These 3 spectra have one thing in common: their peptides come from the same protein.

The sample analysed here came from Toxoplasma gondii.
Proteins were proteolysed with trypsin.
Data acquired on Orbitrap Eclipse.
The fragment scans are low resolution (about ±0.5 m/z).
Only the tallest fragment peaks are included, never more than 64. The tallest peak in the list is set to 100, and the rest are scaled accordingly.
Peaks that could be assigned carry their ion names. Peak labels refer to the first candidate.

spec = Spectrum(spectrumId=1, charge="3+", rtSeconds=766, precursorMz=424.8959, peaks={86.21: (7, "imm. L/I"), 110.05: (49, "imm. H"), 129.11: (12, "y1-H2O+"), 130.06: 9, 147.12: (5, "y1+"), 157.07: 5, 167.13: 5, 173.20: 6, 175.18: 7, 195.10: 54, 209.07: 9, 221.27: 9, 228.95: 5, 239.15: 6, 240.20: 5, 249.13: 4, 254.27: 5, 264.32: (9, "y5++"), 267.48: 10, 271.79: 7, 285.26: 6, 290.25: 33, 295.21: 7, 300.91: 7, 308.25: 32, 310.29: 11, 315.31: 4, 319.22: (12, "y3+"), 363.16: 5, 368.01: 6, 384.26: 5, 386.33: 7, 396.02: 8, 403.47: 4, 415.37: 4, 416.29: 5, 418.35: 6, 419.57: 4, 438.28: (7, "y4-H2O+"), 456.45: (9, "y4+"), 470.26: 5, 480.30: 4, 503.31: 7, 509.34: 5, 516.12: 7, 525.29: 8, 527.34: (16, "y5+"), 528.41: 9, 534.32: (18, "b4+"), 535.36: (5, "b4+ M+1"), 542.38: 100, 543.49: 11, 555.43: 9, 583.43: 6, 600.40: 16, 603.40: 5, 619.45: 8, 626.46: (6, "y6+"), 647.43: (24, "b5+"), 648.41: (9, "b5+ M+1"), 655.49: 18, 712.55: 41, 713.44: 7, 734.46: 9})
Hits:
1) M(ox)RETLVAHTAK - 0.99

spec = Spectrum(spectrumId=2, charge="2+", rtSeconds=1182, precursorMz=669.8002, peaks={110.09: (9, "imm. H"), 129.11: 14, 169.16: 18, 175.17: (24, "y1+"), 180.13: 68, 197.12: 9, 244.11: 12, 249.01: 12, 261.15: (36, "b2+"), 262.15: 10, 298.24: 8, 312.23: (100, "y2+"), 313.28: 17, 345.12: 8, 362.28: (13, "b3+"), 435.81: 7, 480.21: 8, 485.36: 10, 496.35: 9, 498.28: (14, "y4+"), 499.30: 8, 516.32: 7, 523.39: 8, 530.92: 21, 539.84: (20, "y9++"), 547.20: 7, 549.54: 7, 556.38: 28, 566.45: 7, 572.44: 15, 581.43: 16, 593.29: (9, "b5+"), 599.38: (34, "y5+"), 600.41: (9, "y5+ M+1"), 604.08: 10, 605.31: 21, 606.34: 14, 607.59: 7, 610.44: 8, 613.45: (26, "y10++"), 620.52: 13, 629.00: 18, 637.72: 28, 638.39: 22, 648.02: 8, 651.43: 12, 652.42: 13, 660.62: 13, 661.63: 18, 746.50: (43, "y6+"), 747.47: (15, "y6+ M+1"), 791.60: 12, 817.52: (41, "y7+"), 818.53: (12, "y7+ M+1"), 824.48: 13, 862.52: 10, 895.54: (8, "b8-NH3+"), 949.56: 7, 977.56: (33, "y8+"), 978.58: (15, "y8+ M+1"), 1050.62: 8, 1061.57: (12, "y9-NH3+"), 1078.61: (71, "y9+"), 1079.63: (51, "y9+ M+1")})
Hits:
1) IM(ox)TC(cam)AFTADHR - 0.99

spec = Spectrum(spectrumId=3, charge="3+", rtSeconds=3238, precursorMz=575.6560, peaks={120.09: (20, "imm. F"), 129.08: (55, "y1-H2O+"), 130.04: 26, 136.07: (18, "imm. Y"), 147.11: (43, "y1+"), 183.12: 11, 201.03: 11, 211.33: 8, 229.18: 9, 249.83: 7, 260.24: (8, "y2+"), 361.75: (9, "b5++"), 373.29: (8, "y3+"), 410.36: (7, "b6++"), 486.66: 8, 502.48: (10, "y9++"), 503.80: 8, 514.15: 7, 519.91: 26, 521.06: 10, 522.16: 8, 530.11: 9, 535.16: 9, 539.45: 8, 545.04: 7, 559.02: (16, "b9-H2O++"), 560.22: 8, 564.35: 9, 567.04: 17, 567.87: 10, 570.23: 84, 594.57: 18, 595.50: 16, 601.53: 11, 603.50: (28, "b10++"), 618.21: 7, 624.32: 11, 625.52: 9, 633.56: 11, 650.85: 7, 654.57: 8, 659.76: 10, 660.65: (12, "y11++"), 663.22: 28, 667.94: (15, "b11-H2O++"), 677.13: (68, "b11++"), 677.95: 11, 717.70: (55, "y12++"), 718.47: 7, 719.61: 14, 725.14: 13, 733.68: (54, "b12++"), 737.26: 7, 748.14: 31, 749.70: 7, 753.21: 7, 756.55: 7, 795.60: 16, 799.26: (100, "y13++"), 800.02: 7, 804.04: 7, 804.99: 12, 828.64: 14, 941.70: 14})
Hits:
1) KYNC(cam)RPTITAFLIK - 0.99

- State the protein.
  Dihydrolipoamide acetyltransferase component of pyruvate dehydrogenase complex (TGME49_319920, A0A125YJJ9).

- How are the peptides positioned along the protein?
  MRETLVAHTAK (468-478), KYNCRPTITAFLIK (479-492), IMTCAFTADHR (630-640).

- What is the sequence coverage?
  In residues: 36 of 669, or 5%.